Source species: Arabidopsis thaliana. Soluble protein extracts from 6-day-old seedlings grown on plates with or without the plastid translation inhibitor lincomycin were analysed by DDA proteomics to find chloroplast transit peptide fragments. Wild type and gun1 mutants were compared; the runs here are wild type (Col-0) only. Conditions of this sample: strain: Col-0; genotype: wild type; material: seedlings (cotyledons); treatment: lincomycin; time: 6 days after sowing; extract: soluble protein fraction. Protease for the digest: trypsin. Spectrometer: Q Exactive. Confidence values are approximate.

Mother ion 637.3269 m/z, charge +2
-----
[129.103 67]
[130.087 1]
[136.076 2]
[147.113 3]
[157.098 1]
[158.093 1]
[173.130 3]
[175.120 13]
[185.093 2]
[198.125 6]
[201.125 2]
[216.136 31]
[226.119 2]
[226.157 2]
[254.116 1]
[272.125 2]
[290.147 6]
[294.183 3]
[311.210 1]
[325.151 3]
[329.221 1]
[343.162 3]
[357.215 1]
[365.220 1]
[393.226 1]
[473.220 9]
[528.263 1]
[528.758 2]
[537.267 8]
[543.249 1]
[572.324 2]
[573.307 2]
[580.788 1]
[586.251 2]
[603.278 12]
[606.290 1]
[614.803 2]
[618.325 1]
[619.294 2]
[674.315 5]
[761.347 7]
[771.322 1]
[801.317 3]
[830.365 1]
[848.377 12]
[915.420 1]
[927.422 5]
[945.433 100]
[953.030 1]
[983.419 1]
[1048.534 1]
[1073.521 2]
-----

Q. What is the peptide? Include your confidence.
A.
1. ISKPSSAPSEDR (99%)

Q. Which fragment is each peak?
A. int PS-CO at 157.098 | y1-NH3 at 158.093 | a2 at 173.130 | y1 at 175.120 | int PS at 185.093 | int SK-H2O at 198.125 | b2 at 201.125 | int SK at 216.136 | int KP at 226.157 | int PSS-H2O at 254.116 | int PSS at 272.125 | y2 at 290.147 | b3-H2O at 311.210 | b3 at 329.221 | int PSSA at 343.162 | y9 2+ at 473.220 | y10-H2O 2+ at 528.263 | y10-NH3 2+ at 528.758 | y10 2+ at 537.267 | y11 2+ at 580.788 | y5-NH3 at 586.251 | y5 at 603.278 | y6 at 674.315 | y7 at 761.347 | y8-H2O at 830.365 | y8 at 848.377 | y9-H2O at 927.422 | y9 at 945.433 | y10 at 1073.521

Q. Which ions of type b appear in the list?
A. b2 and b3.

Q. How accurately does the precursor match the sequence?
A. The calculated m/z is 637.3228, so the error is +6.5 ppm.

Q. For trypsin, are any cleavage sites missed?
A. No missed sites.

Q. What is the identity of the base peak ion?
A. The signal at m/z 945.433 corresponds to y9, namely the last 9 residues (PSSAPSEDR), charge 1+.